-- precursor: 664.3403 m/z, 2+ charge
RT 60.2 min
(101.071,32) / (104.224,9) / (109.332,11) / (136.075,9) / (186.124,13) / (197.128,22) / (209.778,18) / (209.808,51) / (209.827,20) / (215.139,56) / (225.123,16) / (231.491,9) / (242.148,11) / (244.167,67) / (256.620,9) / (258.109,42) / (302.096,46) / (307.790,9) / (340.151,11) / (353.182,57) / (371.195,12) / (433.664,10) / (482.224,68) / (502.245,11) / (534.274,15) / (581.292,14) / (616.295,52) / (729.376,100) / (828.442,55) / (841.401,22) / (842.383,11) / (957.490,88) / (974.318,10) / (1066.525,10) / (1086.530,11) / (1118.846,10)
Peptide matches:
  ELQEVLNEEPK: very high
Elemental formula: C57H94N14O22; Intensity explained: 69%; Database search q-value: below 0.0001; Protein: Aminopeptidase (BSQ49_02740, A0A3S6QNL7); Location: 422-432; Protein's organism: Liquorilactobacillus hordei; Neutral mass: 1326.666 Da
Explained peaks: [(101.071, "imm(Q)"), (215.139, "a2"), (225.123, "b2-H2O"), (242.148, "int LQ"), (244.167, "y2"), (258.109, "int QE"), (353.182, "b3-H2O"), (371.195, "b3"), (482.224, "b4-H2O"), (502.245, "y4"), (534.274, "y9-H2O²⁺"), (581.292, "b5-H2O"), (616.295, "y5"), (729.376, "y6"), (828.442, "y7"), (957.490, "y8"), (1066.525, "b9-H2O")]

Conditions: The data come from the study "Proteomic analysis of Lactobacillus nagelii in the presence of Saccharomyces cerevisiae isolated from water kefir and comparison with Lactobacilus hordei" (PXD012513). Cultures TCA-precipitated, acetone washed, urea lysis with glass-bead disruption, DTT reduction, chloroacetamide alkylation, trypsin digestion, C18 desalting; nanoLC C18 120 min gradient on Q Exactive HF, data-dependent HCD, label-free. Sample details: organism: Liquorilactobacillus hordei; strain: TMW 1.1822; material: whole culture cells; treatment: none (single culture); time: 10 hour; medium: water kefir medium. Digestion: trypsin. The instrument was Q Exactive HF, and the fragmentation method was HCD.